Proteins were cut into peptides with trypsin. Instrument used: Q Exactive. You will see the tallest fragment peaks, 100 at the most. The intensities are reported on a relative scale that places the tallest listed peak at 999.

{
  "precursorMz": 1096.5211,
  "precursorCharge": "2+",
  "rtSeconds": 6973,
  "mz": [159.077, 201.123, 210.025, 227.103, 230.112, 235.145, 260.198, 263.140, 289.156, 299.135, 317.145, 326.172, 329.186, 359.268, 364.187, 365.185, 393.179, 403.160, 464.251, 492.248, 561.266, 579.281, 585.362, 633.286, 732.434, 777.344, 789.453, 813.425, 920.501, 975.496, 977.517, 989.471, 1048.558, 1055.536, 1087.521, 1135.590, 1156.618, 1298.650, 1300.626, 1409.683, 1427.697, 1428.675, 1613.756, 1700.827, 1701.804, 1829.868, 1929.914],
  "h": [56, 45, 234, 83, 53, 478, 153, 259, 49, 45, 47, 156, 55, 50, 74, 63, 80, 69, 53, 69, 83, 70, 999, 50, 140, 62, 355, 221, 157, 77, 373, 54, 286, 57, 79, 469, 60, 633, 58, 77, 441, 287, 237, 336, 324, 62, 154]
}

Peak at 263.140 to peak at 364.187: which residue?
The observed gap, 101.047, agrees with the residue mass of threonine (T), 101.048.

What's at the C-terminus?
Residue: lysine (K).

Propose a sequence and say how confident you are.
YVTGASWEYSAGMGFPEVIK (very strong)

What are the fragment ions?
internal-TG 159.077, internal-VT 201.123, internal-PE 227.103, a2 235.145, y2 260.198, b2 263.140, internal-TGAS 317.145, internal-PEV 326.172, internal-VTGA 329.186, y3 359.268, b3 364.187, a5 464.251, b5 492.248, b6-H2O 561.266, b6 579.281, y5 585.362, y6 732.434, y7 789.453, y8 920.501, y9 977.517, y10 1048.558, precursor-H2O(2+) 1087.521, y11 1135.590, y12 1298.650, y13-H2O 1409.683, y13 1427.697, y18 1929.914

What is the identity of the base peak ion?
m/z 585.362 = y5; the last 5 residues (PEVIK), charge 1+.